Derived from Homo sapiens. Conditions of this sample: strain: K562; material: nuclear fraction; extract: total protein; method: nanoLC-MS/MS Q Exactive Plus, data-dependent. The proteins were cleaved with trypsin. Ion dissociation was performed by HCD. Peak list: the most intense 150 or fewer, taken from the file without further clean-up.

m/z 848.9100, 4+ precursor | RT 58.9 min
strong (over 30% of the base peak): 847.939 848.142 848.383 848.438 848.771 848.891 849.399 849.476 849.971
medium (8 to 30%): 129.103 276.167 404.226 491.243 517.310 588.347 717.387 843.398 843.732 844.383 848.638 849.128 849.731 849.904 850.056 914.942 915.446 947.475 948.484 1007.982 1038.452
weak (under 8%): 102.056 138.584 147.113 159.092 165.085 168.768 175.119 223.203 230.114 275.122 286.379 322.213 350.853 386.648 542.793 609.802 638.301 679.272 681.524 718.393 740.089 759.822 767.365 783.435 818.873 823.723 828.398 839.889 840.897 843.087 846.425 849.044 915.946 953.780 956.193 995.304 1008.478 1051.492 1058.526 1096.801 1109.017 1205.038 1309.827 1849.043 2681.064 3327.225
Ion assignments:
175.12,y(1) +R
276.17,y(2) +T
404.23,y(3) +Q
517.31,y(4) +I
588.35,y(5) +A
717.39,y(6) +E
846.43,y(7) +E
947.48,y(8) +T
129.10,b(2)²⁺ +KK
914.94,b(16)²⁺
1007.98,b(17)²⁺ +W
1051.49,b(18)²⁺ +S
230.11,TQ internal
102.06,immonium E
159.09,immonium W
718.39,y(6) iso1
915.45,b(16)²⁺ iso1
915.95,b(16)²⁺ iso2
948.48,y(8) iso1
1008.48,b(17)²⁺ iso1
Proposed peptide: KKEIEESKEPGVEDTEWSNTQTEEAIQTR as its M+1 isotope
Conf.: 0.85
Close rivals: another sequence or form (confidence 0.15)
Molecular formula: C142H227N39O57; Bond coverage: 12 of 28; From protein: Serine/threonine-protein kinase VRK1 (VRK1, Q99986); Location: 359-387; Protein's organism: Homo sapiens; Neutral mass: 3391.611 Da (M+1 peak)